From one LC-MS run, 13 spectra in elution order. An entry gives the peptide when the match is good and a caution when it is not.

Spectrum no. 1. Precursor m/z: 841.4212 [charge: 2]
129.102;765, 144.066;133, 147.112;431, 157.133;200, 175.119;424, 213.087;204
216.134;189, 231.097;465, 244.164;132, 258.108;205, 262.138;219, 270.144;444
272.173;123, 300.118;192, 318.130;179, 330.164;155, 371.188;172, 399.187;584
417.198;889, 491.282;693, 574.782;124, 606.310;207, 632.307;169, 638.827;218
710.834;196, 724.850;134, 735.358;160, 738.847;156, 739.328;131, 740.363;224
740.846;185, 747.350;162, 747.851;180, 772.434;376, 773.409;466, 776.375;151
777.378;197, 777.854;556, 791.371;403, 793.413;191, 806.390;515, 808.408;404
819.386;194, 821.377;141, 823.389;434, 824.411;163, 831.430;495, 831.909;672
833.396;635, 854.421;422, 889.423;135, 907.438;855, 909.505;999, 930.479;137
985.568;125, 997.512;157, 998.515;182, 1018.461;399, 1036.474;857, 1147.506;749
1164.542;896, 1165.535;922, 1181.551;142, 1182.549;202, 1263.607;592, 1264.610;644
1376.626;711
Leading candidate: VSTEVQQ(deam)TAEDTKDK at M+2
Est. probability: 90%
Monoisotopic mass: 1678.7897 Da
Matched intensity: 46%
Labelled peaks:
  129.102 y1-H2O
  147.112 y1
  262.138 y2
  270.144 b3-H2O
  300.118 internal-STE-H2O
  318.130 internal-STE
  330.164 internal-TEV
  399.187 b4-H2O
  417.198 b4
  491.282 y4
  606.310 y5
  632.307 y11(2+)
  735.358 y6
  738.847 y13-NH3(2+)
  747.350 y13(2+)
  747.851 y13(2+) M+1
  806.390 y7
  889.423 y8-H2O
  907.438 y8
  1018.461 y9-H2O
  1036.474 y9
  1147.506 y10-NH3
  1164.542 y10
  1263.607 y11
  1264.610 y11 M+1

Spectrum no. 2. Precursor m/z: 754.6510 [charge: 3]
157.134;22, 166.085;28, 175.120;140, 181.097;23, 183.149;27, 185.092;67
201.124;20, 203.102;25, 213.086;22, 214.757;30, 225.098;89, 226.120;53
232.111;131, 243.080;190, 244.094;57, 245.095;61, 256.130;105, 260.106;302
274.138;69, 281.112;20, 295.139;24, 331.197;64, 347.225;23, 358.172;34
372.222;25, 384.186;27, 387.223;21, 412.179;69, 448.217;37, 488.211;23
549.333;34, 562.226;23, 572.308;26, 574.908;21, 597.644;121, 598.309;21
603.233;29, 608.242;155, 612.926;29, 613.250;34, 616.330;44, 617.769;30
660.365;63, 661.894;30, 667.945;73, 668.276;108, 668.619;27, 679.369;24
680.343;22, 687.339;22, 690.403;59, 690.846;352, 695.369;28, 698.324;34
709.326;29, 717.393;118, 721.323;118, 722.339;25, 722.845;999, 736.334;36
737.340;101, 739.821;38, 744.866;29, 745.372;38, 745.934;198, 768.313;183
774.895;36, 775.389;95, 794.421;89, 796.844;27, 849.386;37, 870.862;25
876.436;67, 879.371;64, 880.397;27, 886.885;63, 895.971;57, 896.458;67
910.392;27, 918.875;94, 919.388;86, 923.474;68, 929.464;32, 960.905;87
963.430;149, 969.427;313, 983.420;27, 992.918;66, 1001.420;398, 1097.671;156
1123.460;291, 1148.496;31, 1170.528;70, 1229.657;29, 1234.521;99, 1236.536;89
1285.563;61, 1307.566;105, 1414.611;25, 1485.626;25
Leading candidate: VC(cam)PM(ox)NSAAEHKDHPFNEDF at M+1
Est. probability: 98%
Monoisotopic mass: 2259.9314 Da
Matched intensity: 23%
Organism: Nasonia vitripennis
Labelled peaks:
  166.085 y1
  232.111 a2
  260.106 b2
  281.112 y2
  667.945 y17(3+)
  668.276 y17(3+) M+1
  768.313 y6
  870.862 y15-NH3(2+)
  879.371 y15(2+)
  969.427 y17-CH4SO(2+)
  992.918 y17-NH3(2+)
  1001.420 y17(2+)
  1148.496 y9
  1285.563 y10
  1414.611 y11
  1485.626 y12

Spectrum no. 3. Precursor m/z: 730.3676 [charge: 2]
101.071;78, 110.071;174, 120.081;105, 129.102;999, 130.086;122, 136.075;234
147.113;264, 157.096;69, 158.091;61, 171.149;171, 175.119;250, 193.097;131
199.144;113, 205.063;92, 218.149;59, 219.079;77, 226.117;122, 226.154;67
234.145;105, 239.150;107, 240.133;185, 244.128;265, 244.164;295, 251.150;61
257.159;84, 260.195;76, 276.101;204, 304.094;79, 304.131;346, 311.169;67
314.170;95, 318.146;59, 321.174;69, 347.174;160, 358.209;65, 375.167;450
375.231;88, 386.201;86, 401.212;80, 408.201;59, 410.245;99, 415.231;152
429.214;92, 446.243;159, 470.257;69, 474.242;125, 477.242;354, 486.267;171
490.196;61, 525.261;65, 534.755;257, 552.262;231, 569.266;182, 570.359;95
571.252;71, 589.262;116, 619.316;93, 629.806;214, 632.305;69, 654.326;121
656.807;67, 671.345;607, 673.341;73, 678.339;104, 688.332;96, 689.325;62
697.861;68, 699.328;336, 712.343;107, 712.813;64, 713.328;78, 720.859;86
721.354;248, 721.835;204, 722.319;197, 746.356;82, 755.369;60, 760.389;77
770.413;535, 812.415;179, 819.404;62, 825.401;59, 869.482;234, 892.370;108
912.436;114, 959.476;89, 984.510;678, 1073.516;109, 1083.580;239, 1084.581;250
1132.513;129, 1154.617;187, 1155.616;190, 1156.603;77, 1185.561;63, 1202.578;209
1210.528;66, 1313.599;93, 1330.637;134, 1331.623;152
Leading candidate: KQENFIFGSSSSK at M+1
Est. probability: 99%
Monoisotopic mass: 1457.7151 Da
Matched intensity: 28%
Organism: Nasonia vitripennis
Labelled peaks:
  101.071 imm Q
  120.081 imm F
  129.102 y1-H2O
  130.086 y1-NH3
  147.113 y1
  234.145 y2
  239.150 b2-H2O
  240.133 b2-NH3
  257.159 b2
  321.174 y3
  358.209 a3
  386.201 b3
  408.201 y4
  474.242 b8-NH3(2+)
  552.262 y6
  656.807 b12(2+)
  699.328 y7
  720.859 parent-H2O(2+)
  721.354 parent-NH3(2+)
  760.389 b6
  812.415 y8
  959.476 y9
  1073.516 y10
  1185.561 y11-NH3
  1202.578 y11
  1313.599 y12-NH3
  1330.637 y12

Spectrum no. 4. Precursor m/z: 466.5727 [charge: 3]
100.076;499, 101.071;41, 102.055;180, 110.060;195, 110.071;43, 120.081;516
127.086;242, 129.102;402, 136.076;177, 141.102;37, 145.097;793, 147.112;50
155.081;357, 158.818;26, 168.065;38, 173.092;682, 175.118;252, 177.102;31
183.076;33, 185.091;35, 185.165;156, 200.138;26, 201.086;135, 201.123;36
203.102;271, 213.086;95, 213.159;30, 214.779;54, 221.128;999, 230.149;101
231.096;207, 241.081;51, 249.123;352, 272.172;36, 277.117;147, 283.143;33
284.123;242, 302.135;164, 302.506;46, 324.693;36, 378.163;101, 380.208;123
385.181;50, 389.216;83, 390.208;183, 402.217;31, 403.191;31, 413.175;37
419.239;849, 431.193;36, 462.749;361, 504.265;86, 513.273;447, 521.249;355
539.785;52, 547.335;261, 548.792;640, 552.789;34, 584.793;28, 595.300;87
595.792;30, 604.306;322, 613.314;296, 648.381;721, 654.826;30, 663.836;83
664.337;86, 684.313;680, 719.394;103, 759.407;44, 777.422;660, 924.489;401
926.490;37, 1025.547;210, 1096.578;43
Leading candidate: ATEATFETKPFR
Est. probability: 99%
Monoisotopic mass: 1396.6987 Da
Precursor error: -1.7 ppm
Matched intensity: 74%
Labelled peaks:
  102.055 imm E
  120.081 imm F
  145.097 a2
  155.081 b2-H2O
  173.092 b2
  175.118 y1
  183.076 internal-EA-H2O
  201.086 internal-EA
  203.102 internal-TE-CO
  213.086 internal-TE-H2O
  221.128 internal-TF-CO
  230.149 internal-TK
  231.096 internal-TE
  249.123 internal-TF
  277.117 internal-FE
  284.123 b3-H2O
  302.135 b3
  324.693 y5(2+)
  378.163 internal-TFE
  380.208 y6-H2O(2+)
  389.216 y6(2+)
  402.217 y3-NH3
  419.239 y3
  462.749 y7(2+)
  504.265 y8-H2O(2+)
  513.273 y8(2+)
  539.785 y9-H2O(2+)
  547.335 y4
  548.792 y9(2+)
  604.306 y10-H2O(2+)
  613.314 y10(2+)
  648.381 y5
  654.826 y11-H2O(2+)
  663.836 y11(2+)
  664.337 y11(2+) M+1
  759.407 y6-H2O
  777.422 y6
  924.489 y7
  1025.547 y8
  1096.578 y9

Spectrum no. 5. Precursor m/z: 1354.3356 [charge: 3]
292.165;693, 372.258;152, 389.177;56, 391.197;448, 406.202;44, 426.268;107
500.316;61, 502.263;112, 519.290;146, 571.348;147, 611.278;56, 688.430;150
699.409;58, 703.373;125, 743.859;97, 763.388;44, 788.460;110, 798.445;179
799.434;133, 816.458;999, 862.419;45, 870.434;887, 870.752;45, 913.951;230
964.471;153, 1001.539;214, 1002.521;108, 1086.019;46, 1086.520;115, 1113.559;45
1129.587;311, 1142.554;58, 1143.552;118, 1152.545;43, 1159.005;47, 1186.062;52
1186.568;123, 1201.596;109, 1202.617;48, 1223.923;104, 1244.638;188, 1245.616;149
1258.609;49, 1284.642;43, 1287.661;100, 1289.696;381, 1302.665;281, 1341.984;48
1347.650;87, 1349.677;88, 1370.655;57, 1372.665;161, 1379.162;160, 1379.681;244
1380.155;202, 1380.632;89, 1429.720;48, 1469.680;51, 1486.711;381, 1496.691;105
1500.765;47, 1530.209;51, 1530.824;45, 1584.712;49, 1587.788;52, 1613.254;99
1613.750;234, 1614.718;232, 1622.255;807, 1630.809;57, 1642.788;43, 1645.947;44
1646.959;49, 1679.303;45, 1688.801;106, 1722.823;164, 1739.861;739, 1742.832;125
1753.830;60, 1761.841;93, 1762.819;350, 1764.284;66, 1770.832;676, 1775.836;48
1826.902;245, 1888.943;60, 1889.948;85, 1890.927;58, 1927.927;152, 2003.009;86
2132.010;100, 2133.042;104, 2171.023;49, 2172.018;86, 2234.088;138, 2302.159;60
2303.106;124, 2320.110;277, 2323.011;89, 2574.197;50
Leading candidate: INYKPSIPSSNTPTSTSLNETSPGVNQDQSSQQAQKPK at M+2
Est. probability: 99%
Monoisotopic mass: 4057.9829 Da
Matched intensity: 74%
Organism: Nasonia vitripennis
Labelled peaks:
  292.165 internal-YK
  372.258 y3
  391.197 b3
  426.268 internal-KPSI
  500.316 y4
  502.263 b4-NH3
  519.290 b4
  571.348 y5
  611.278 internal-PGVNQD
  699.409 y6
  703.373 b6
  743.859 y13(2+)
  788.460 a7
  798.445 b7-H2O
  799.434 b7-NH3
  816.458 b7
  870.434 y16(2+)
  913.951 y17(2+)
  964.471 y18(2+)
  1001.539 y9
  1086.019 y20(2+)
  1086.520 y20(2+) M+1
  1129.587 y10
  1142.554 y21(2+)
  1186.062 y22(2+)
  1186.568 y22(2+) M+1
  1201.596 b11
  1244.638 y11
  1284.642 b12-H2O
  1302.665 b12
  1347.650 parent-H2O(3+)
  1370.655 y26-NH3(2+)
  1372.665 y12
  1379.162 y26(2+)
  1469.680 y13-NH3
  1486.711 y13
  1500.765 b14
  1530.209 y29(2+)
  1587.788 b15
  1613.254 y31-H2O(2+)
  1613.750 y31-NH3(2+)
  1622.255 y31(2+)
  1642.788 y15
  1722.823 y16-NH3
  1739.861 y16
  1761.841 y34-H2O(2+)
  1770.832 y34(2+)
  1775.836 b17
  1826.902 y17
  1888.943 b18
  1889.948 b18 M+1
  1927.927 y18
  2003.009 b19
  2132.010 b20
  2171.023 y20
  2172.018 y20 M+1
  2303.106 b22-NH3
  2320.110 b22

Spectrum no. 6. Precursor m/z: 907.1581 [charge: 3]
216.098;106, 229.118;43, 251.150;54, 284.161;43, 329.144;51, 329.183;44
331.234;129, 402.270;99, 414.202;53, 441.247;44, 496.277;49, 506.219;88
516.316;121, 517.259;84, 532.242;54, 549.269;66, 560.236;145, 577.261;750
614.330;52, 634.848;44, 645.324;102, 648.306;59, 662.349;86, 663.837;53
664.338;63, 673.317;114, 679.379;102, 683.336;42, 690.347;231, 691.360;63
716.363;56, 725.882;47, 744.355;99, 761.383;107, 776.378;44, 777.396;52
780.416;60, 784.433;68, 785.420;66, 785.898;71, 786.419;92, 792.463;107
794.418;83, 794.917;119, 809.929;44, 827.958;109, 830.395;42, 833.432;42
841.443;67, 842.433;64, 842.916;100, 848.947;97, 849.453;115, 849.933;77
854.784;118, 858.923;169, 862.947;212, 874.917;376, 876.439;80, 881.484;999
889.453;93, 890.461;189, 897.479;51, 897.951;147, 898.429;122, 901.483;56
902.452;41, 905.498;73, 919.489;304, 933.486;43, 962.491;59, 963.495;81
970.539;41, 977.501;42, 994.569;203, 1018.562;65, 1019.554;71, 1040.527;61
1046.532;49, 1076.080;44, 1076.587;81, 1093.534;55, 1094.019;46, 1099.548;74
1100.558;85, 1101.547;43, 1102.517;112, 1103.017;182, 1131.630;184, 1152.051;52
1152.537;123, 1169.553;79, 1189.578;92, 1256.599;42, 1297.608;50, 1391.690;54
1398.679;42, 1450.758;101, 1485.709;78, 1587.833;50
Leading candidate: GVGPEKDHIYLQLHHLPPEQLAAR at M+1
Est. probability: 90%
Monoisotopic mass: 2717.4402 Da
Matched intensity: 28%
Organism: Nasonia vitripennis
Labelled peaks:
  441.247 y8(2+)
  634.848 y11(2+)
  683.336 b7
  725.882 b13(2+)
  784.433 y7
  785.420 b14-H2O(2+)
  785.898 b14-NH3(2+)
  794.418 b14(2+)
  794.917 b14(2+) M+1
  862.947 b15(2+)
  881.484 y8
  919.489 b16(2+)
  933.486 b9
  994.569 y9
  1018.562 y17(2+)
  1076.080 y18(2+)
  1076.587 y18(2+) M+1
  1131.630 y10
  1450.758 b13
  1587.833 b14

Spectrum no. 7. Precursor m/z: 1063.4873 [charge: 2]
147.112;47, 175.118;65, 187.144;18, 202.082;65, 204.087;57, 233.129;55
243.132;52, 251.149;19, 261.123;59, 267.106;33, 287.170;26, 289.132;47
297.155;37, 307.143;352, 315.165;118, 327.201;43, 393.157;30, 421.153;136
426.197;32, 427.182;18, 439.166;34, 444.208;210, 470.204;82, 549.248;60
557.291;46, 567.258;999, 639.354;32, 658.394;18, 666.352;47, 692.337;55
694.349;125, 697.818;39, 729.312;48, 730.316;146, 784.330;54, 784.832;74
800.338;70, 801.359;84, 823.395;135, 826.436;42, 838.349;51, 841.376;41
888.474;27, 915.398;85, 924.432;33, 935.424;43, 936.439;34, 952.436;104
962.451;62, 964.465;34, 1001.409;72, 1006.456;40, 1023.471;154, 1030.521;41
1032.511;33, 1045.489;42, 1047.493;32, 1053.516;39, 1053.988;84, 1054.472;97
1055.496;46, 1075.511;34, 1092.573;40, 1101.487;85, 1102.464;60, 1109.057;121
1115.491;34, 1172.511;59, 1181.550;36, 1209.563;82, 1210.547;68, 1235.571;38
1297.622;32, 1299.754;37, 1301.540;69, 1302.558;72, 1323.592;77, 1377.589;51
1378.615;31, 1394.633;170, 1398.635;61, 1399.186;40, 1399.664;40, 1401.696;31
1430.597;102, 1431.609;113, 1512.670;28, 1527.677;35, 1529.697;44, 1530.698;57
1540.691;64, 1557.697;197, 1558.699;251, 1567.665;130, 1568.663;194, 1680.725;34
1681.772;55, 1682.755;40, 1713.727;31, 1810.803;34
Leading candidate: NSLEIHEEAWNAYPYC(cam)K at M+2
Est. probability: 99%
Monoisotopic mass: 2122.9418 Da
Matched intensity: 69%
Organism: Nasonia vitripennis
Labelled peaks:
  147.112 y1
  202.082 b2
  233.129 internal-YP-CO
  243.132 internal-LE
  251.149 internal-IH
  261.123 internal-YP
  267.106 internal-HE
  287.170 a3
  289.132 y2-H2O
  297.155 b3-H2O
  307.143 y2
  315.165 b3
  421.153 internal-PYC(cam)
  426.197 b4-H2O
  427.182 b4-NH3
  444.208 b4
  470.204 y3
  549.248 y4-H2O
  557.291 b5
  567.258 y4
  666.352 a6
  694.349 b6
  697.818 b12(2+)
  730.316 y5
  784.330 y12(2+)
  784.832 y12(2+) M+1
  801.359 y6
  823.395 b7
  915.398 y7
  952.436 b8
  1006.456 b9-NH3
  1023.471 b9
  1101.487 y8
  1172.511 y9
  1181.550 a10
  1209.563 b10
  1301.540 y10
  1323.592 b11
  1377.589 b12-NH3
  1394.633 b12
  1430.597 y11
  1431.609 y11 M+1
  1529.697 a13
  1530.698 a13 M+1
  1557.697 b13
  1558.699 b13 M+1
  1567.665 y12
  1568.663 y12 M+1
  1680.725 y13

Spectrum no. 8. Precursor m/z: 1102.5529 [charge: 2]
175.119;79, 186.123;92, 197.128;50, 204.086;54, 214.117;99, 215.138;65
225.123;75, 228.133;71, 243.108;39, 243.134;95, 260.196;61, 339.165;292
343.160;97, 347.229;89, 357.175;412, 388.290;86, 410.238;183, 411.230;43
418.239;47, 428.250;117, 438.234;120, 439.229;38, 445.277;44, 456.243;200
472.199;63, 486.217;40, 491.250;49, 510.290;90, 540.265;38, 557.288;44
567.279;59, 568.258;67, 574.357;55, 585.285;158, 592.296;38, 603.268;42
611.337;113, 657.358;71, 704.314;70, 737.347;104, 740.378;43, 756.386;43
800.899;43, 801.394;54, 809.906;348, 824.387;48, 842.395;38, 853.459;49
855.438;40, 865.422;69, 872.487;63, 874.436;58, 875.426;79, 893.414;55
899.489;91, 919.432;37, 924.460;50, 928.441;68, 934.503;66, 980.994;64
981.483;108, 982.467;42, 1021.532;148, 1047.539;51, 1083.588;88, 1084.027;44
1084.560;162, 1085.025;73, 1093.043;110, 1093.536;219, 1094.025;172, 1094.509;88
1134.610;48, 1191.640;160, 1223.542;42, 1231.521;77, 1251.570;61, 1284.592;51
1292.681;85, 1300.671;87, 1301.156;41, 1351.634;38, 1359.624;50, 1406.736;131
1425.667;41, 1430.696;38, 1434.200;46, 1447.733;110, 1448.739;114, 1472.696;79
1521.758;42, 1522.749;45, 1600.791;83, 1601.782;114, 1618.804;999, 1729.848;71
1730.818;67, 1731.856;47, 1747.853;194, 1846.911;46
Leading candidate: ELNVEPDNTGLSC(cam)SLADKIK at M+1
Est. probability: 99%
Monoisotopic mass: 2202.0838 Da
Matched intensity: 60%
Organism: Nasonia vitripennis
Labelled peaks:
  186.123 internal-NV-CO
  214.117 internal-NV
  215.138 a2
  225.123 b2-H2O
  228.133 internal-LN
  243.134 b2
  260.196 y2
  339.165 b3-H2O
  343.160 internal-NVE
  357.175 b3
  388.290 y3
  428.250 a4
  438.234 b4-H2O
  456.243 b4
  557.288 a5
  567.279 b5-H2O
  568.258 b5-NH3
  574.357 y5
  585.285 b5
  800.899 y15-H2O(2+)
  801.394 y15-NH3(2+)
  809.906 y15(2+)
  865.422 y16-H2O(2+)
  874.436 y16(2+)
  934.503 y8
  980.994 y18(2+)
  1021.532 y9
  1093.043 parent-H2O(2+)
  1093.536 parent-NH3(2+)
  1134.610 y10
  1191.640 y11
  1251.570 b12-H2O
  1292.681 y12
  1406.736 y13
  1521.758 y14
  1522.749 y14 M+1
  1600.791 y15-H2O
  1601.782 y15-NH3
  1618.804 y15
  1729.848 y16-H2O
  1730.818 y16-NH3
  1747.853 y16
  1846.911 y17

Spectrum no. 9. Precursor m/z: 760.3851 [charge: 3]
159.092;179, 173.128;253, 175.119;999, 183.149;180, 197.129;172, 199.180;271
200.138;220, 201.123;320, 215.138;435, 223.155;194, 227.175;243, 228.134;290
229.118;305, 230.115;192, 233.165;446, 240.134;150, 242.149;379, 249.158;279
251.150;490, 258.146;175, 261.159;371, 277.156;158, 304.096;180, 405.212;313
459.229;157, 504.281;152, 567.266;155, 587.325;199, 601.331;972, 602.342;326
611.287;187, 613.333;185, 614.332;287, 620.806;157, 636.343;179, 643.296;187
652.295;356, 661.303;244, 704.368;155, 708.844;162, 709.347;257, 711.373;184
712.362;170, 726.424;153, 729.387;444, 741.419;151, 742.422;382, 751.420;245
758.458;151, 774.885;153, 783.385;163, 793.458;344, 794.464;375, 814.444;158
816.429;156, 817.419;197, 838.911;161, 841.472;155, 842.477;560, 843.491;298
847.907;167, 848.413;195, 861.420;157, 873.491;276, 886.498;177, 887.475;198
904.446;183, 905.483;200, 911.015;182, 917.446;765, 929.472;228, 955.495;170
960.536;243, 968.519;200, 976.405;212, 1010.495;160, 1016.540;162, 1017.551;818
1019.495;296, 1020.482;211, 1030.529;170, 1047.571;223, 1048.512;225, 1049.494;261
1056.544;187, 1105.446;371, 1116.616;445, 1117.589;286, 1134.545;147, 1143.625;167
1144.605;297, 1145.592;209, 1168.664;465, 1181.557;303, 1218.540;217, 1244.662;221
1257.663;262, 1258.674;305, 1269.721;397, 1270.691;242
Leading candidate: M(ox)GHDFRPYISTIIQPTIDR at M+3
Est. probability: 80%
Other candidates: something unlisted (20%)
Labelled peaks:
  175.119 y1
  504.281 y4
  567.266 b9(2+)
  601.331 y5
  652.295 b11-H2O(2+)
  661.303 b11(2+)
  708.844 b12-H2O(2+)
  709.347 b12-H2O(2+) M+1
  711.373 y6-H2O
  712.362 y6-NH3
  729.387 y6
  842.477 y7
  1056.544 y18-NH3(2+)
  1143.625 y10

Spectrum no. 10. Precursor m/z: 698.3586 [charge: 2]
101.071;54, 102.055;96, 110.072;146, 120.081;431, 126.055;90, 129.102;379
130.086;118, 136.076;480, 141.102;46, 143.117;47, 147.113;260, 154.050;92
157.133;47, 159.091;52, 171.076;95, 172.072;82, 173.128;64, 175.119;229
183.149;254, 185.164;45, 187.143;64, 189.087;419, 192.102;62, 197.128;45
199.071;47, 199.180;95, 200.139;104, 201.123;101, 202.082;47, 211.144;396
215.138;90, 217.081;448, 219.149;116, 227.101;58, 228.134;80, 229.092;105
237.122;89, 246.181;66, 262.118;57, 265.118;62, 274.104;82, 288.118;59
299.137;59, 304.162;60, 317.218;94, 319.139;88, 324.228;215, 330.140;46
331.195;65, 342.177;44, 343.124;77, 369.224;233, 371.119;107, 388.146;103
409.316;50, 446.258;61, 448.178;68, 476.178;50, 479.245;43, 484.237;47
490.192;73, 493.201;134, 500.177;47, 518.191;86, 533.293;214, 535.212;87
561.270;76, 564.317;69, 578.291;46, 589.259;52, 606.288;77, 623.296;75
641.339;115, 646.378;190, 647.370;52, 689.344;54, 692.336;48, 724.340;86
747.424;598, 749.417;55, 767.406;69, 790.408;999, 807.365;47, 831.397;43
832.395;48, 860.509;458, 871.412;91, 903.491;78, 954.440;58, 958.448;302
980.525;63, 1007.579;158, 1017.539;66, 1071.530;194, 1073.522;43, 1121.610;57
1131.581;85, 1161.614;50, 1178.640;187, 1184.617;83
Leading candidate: SEGNFLTLSEAVK at M+1
Est. probability: 99%
Monoisotopic mass: 1393.7089 Da
Matched intensity: 39%
Organism: Nasonia vitripennis
Labelled peaks:
  102.055 imm E
  120.081 imm F
  129.102 y1-H2O
  130.086 y1-NH3
  147.113 y1
  189.087 a2
  199.071 b2-H2O
  217.081 b2
  246.181 y2
  274.104 b3
  288.118 internal-SEA
  317.218 y3
  319.139 internal-GNF
  371.119 b4-NH3
  388.146 b4
  446.258 y4
  518.191 b5-NH3
  533.293 y5
  535.212 b5
  646.378 y6
  689.344 parent-NH3(2+)
  747.424 y7
  860.509 y8
  1007.579 y9
  1121.610 y10
  1161.614 y11-NH3
  1178.640 y11

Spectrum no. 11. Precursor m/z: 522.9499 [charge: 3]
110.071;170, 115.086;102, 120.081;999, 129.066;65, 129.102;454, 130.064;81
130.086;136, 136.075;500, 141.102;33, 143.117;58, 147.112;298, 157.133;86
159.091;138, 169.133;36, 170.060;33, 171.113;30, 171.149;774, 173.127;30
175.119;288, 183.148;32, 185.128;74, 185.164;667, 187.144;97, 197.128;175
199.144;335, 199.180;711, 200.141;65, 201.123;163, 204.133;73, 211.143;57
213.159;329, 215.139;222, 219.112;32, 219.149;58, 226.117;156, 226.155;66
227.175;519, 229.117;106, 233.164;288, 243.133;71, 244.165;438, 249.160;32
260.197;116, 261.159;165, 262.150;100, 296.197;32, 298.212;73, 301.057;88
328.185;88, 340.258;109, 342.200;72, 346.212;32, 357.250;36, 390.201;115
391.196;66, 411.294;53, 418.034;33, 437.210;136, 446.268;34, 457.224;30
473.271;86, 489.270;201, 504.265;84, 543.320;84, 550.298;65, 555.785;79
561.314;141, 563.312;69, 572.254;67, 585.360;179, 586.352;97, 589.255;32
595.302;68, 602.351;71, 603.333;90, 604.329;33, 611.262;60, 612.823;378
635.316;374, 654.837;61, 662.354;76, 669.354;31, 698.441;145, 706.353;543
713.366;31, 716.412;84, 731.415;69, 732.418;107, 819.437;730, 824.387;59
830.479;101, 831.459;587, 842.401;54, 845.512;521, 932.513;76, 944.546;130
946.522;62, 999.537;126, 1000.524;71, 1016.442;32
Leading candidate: EIVPQFDKYWLK at M+1
Est. probability: 55%
Other candidates: something unlisted (45%)
Labelled peaks:
  120.081 imm F
  129.102 y1-H2O
  130.086 y1-NH3
  136.075 imm Y
  147.112 y1
  159.091 imm W
  215.139 a2
  243.133 b2
  260.197 y2
  342.200 b3
  446.268 y3
  555.785 y8-NH3(2+)
  612.823 y9(2+)
  662.354 y10(2+)
  999.537 y7

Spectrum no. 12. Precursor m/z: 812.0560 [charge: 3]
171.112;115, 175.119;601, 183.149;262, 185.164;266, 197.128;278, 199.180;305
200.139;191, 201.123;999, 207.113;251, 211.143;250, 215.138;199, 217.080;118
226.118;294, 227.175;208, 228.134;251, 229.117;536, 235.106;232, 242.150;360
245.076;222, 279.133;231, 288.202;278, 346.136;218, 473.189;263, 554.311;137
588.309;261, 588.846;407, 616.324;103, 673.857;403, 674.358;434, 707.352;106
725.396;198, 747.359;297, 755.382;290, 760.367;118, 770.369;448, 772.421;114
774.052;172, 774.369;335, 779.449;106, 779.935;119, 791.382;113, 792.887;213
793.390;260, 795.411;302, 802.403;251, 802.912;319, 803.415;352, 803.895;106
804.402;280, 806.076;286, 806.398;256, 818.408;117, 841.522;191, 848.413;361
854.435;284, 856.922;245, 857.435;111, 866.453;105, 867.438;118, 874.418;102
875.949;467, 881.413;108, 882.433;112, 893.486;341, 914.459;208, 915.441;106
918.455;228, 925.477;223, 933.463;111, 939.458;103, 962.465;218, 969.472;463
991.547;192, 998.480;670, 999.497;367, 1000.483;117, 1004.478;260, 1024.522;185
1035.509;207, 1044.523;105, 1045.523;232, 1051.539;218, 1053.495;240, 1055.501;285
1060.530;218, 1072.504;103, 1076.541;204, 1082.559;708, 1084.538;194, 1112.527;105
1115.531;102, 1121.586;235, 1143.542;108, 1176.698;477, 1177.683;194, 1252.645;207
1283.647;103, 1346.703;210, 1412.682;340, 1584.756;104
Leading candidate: FSEEDIQTAC(cam)GILDVNSHEIR at M+1
Est. probability: 99%
Monoisotopic mass: 2432.1278 Da
Matched intensity: 23%
Organism: Nasonia vitripennis
Labelled peaks:
  175.119 y1
  207.113 a2
  235.106 b2
  288.202 y2
  346.136 b3-H2O
  554.311 y4
  755.382 y6
  792.887 y14(2+)
  793.390 y14(2+) M+1
  848.413 y15-NH3(2+)
  854.435 y7
  856.922 y15(2+)
  962.465 y17-NH3(2+)
  969.472 y8
  1035.509 y18(2+)
  1082.559 y9
  1143.542 y20(2+)
  1252.645 y11
  1412.682 y12
  1584.756 y14

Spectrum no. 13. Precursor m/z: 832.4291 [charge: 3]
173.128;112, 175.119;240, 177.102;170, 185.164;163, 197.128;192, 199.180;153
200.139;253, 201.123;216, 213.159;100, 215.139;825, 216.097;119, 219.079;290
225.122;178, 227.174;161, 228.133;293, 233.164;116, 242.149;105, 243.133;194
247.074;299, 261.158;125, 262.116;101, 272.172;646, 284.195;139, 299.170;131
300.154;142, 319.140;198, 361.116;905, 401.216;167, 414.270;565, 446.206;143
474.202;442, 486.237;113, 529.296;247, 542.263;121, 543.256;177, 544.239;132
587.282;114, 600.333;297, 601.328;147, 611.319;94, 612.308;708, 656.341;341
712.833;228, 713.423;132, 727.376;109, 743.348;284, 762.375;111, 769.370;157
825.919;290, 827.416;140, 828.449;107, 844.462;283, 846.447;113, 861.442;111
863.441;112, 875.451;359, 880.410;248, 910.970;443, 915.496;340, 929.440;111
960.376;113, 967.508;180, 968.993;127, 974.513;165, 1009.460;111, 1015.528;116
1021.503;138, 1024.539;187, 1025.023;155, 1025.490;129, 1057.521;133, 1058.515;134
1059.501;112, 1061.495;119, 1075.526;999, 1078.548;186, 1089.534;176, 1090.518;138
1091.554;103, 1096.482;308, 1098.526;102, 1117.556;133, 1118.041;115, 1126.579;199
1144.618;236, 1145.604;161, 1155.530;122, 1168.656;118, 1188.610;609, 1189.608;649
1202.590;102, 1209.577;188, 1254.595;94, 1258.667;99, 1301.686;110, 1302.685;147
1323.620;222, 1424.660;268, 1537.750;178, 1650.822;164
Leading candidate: EIGFNLAVLLTNLSEHMPNEPR at M+1
Est. probability: 99%
Monoisotopic mass: 2493.2686 Da
Matched intensity: 42%
Organism: Nasonia vitripennis
Labelled peaks:
  175.119 y1
  215.139 a2
  225.122 b2-H2O
  243.133 b2
  272.172 y2
  284.195 internal-LAV
  299.170 internal-NLA
  300.154 b3
  319.140 internal-GFN
  401.216 y3
  543.256 b5-H2O
  544.239 b5-NH3
  612.308 y5
  656.341 b6-H2O
  712.833 y12(2+)
  727.376 b7-H2O
  743.348 y6
  769.370 y13(2+)
  825.919 y14(2+)
  827.416 b8-NH3
  844.462 b8
  875.451 y15(2+)
  880.410 y7
  910.970 y16(2+)
  967.508 y17(2+)
  1009.460 y8
  1015.528 y18-H2O(2+)
  1024.539 y18(2+)
  1089.534 y19-NH3(2+)
  1096.482 y9
  1117.556 y20-H2O(2+)
  1126.579 y20(2+)
  1209.577 y10
  1323.620 y11
  1424.660 y12
  1537.750 y13
  1650.822 y14

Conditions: Sample species: Nasonia vitripennis. The peptides result from digestion with trypsin. MS used: Q Exactive HF.